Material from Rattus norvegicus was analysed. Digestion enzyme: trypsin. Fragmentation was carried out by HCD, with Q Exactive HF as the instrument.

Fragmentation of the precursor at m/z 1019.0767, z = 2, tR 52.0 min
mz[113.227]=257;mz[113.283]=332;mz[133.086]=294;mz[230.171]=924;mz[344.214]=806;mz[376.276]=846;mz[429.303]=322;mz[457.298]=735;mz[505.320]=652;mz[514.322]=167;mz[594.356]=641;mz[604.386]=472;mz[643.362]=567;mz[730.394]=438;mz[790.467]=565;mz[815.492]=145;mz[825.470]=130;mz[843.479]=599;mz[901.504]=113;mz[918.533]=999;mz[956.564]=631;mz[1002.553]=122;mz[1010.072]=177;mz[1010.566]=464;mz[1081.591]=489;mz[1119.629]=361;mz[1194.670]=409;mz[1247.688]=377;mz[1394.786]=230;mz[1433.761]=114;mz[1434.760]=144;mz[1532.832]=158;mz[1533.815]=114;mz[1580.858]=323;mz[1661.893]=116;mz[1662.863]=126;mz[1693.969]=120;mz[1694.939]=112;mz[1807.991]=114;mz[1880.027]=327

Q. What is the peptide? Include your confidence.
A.
1) [TMT6plex]-NIGESILYQWVEK[TMT6plex] (0.99)

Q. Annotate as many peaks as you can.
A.
| m/z | ion |
|---|---|
| 230.171 | cleaved tag |
| 344.214 | b1 |
| 376.276 | y1 |
| 429.303 | a2 |
| 457.298 | b2 |
| 505.320 | y2 |
| 514.322 | b3 |
| 604.386 | y3 |
| 643.362 | b4 |
| 730.394 | b5 |
| 790.467 | y4 |
| 825.470 | b6-H2O |
| 843.479 | b6 |
| 901.504 | y5-NH3 |
| 918.533 | y5 |
| 956.564 | b7 |
| 1010.072 | precursor-H2O(2+) |
| 1010.566 | precursor-NH3(2+) |
| 1081.591 | y6 |
| 1119.629 | b8 |
| 1194.670 | y7 |
| 1247.688 | b9 |
| 1394.786 | y9 |
| 1433.761 | b10 |
| 1434.760 | b10 M+1 |
| 1532.832 | b11 |
| 1580.858 | y11 |
| 1661.893 | b12 |

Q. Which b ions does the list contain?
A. b1, b2, b3, b4, b5, b6, b7, b8, b9, b10, b11 and b12.

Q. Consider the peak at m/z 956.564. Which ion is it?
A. The peak at m/z 956.564 comes from b7, that is, the first 7 residues (NIGESIL), charge 1+.

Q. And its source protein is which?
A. Protein IMPACT (Impact, Q5GFD9), residues 96 to 108.

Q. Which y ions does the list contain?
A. y1, y2, y3, y4, y5, y6, y7, y9 and y11.